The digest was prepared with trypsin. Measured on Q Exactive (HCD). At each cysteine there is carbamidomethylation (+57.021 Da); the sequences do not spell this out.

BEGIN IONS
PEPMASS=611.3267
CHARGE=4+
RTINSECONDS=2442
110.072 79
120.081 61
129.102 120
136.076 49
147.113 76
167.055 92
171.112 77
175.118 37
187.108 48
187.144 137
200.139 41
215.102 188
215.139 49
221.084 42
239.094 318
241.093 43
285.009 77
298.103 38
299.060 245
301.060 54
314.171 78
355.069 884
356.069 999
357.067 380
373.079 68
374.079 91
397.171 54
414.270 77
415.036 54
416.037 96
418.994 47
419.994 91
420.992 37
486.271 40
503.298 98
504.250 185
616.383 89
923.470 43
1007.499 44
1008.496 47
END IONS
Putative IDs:
#1 KFNLLPSM(ox)ASVHTELENTPAVK | low, 60%
Observed mass: 2441.278 Da
Assignments: 110.07 (imm H); 120.08 (imm F); 129.10 (y1-H2O); 147.11 (y1); 414.27 (y4); 486.27 (b4-NH3); 503.30 (b4); 616.38 (b5)